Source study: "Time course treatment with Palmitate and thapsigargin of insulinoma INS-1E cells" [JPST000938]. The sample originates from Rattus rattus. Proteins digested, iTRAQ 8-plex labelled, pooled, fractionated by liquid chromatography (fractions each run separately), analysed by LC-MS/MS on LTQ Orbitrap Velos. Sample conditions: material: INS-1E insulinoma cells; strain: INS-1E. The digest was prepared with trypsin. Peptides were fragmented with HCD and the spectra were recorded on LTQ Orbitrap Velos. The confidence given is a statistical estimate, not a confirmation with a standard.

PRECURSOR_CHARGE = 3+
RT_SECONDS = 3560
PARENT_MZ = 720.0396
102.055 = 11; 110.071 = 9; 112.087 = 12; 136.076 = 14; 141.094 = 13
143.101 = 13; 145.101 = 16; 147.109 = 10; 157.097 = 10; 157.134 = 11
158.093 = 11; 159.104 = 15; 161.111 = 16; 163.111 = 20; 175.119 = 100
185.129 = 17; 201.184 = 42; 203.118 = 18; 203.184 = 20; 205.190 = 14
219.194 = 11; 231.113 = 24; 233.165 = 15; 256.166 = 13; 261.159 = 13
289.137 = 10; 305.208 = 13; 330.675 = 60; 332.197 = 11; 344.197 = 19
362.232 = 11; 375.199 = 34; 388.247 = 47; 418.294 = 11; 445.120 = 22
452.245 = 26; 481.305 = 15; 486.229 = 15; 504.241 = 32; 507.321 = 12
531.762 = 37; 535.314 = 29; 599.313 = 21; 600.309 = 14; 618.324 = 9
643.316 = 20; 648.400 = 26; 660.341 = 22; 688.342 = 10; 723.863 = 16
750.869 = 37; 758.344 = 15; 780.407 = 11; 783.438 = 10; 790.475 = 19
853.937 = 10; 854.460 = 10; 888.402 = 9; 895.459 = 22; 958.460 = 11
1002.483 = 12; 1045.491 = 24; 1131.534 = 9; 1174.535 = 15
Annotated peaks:
175.119	y1 +R
375.199	y3 +AE
504.241	y4 +E
660.341	y5 +R
330.675	y5(2+)
531.762	y9(2+)
688.342	y12(2+) +ALE
723.863	y13(2+) +A
780.407	y14(2+) +L
853.937	y15(2+) +F
452.245	b1 +(itraq8)-M(ox)
599.313	b2 +F
783.438	b4 +LA
158.093	y1-NH3
486.229	y4-H2O
643.316	y5-NH3
758.344	y6-NH3
958.460	y8-NH3
1045.491	y9-NH3
1174.535	y10-NH3
535.314	b2-CH4SO
648.400	b3-CH4SO
790.475	b5-CH4SO
157.134	int LA-CO
185.129	int LA
233.165	int FL-CO
256.166	int LAA
261.159	int FL
332.197	int FLA
102.055	immonium E
112.087	immonium R-NH3
305.208	intact tag
600.309	b2 M+1
First choice: (itraq8)-M(ox)FLAALESSLDREAER
Reliability: 99%
Mods: an iTRAQ 8-plex tag on the N-terminus and oxidation on M1
Elemental formula: C85[13C]7H152N25[15N]O31S
Precursor mass error: -3.4 ppm
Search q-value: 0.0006
Protein match: Tripartite motif-containing protein 72 (Trim72, A0JPQ4)
Observed mass: 2157.097 Da
Order not fixed by the main ion series: A5-E7, S8-D11, A14-E15